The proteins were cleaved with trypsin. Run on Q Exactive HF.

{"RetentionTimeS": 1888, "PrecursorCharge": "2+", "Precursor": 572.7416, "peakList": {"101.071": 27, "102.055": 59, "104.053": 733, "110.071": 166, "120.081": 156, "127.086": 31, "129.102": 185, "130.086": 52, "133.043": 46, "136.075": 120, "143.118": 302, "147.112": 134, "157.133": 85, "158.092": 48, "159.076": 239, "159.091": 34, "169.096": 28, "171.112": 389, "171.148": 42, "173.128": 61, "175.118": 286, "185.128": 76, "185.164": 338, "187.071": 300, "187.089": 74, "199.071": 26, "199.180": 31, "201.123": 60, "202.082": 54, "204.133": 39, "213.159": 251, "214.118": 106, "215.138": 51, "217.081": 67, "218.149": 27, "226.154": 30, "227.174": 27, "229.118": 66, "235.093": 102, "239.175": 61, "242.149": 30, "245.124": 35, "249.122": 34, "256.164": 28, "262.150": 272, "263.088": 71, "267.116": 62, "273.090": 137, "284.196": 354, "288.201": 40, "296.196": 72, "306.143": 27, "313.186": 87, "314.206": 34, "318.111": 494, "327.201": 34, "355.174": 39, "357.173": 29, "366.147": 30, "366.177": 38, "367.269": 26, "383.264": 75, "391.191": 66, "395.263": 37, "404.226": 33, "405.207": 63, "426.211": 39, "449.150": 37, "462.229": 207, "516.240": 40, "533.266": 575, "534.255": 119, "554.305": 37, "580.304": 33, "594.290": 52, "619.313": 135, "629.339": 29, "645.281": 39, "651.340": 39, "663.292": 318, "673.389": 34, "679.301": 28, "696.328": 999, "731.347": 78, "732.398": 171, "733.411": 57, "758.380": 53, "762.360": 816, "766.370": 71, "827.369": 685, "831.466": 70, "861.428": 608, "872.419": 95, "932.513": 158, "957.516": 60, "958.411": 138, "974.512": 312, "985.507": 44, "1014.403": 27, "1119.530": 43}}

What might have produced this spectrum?
DAMMYAAESR
Chance of being right: 0.99

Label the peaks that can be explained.
- E immonium, 102.06
- M immonium, 104.05
- Y immonium, 136.08
- y1-NH3, 158.09
- a2, 159.08
- y1, 175.12
- b2, 187.07
- y2-NH3, 245.12
- y2, 262.15
- internal YAA, 306.14
- b3, 318.11
- internal MYA, 366.15
- y3, 391.19
- b4, 449.15
- y4, 462.23
- y5-NH3, 516.24
- y5, 533.27
- y6-NH3, 679.30
- y6, 696.33
- y7, 827.37
- y8, 958.41
Apparently also in the isolation window: AVIVVEETER (2+, m/z 572.81): b2 171.11, b3 284.20, b4 383.26, y3 405.21, y5 663.29, y6 762.36, y7 861.43, y8 974.51